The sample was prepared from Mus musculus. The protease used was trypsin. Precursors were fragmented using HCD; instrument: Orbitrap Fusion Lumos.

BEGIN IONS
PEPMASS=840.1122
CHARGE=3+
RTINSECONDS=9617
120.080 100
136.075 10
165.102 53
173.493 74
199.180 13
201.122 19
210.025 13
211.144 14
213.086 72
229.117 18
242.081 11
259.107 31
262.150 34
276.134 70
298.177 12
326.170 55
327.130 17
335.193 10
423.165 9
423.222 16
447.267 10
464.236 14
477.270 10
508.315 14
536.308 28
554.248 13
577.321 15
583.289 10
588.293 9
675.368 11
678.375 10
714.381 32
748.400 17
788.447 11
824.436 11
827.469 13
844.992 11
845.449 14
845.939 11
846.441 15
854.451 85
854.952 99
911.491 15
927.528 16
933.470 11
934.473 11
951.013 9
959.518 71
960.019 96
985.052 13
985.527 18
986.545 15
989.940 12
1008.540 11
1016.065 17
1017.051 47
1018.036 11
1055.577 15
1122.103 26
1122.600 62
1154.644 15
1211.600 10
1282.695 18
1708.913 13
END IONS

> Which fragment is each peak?
120.080 is Imm-F, 259.107 is b2-NH3, 276.134 is b2, 326.170 is int. PDL, 327.130 is int. PDN, 335.193 is y3, 423.222 is int. PDLP, 464.236 is y4, 536.308 is int. PDLPL, 577.321 is y5, 583.289 is b5-H2O, 714.381 is y6, 748.400 is y20+++, 827.469 is y7, 845.449 is y15-H2O++, 845.939 is y15-NH3++, 846.441 is y15-NH3++ isotope, 854.451 is y15++, 854.952 is y15++ isotope, 951.013 is y17-NH3++, 959.518 is y17++, 960.019 is y17++ isotope, 1016.065 is y18++, 1055.577 is y9, 1122.103 is y20++, 1122.600 is y20++ isotope, 1154.644 is y10, 1282.695 is y11

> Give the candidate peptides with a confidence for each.
FQPDLPLPDNVQVEVIHIESTK (99%)